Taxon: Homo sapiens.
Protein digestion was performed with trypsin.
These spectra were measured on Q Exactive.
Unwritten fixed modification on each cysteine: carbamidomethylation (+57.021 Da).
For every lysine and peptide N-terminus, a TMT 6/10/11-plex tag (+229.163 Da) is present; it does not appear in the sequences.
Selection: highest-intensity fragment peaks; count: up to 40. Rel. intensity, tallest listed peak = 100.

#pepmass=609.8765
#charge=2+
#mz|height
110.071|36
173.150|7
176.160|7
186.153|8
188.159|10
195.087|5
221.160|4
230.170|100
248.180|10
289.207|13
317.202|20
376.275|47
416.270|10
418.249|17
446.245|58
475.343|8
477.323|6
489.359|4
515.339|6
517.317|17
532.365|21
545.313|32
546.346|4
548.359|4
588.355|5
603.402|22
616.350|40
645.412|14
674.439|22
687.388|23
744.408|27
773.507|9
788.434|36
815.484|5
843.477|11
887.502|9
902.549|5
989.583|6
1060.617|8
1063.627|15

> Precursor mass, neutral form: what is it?
The value is 1217.738 Da, the product of (m/z − 1.00728) and 2.

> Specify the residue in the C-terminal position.
That is lysine (K).

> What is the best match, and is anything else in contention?
* SEVAAGVK (confidence 99%)

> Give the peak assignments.
230.170	cleaved tag
446.245	b2
376.275	y1
616.350	b4
545.313	b3
744.408	b6
687.388	b5
674.439	y5
603.402	y4
532.365	y3
317.202	b1
517.317	a3
418.249	a2
289.207	a1
843.477	b7
773.507	y6
475.343	y2
515.339	y3-NH3
815.484	a7
902.549	y7
588.355	a4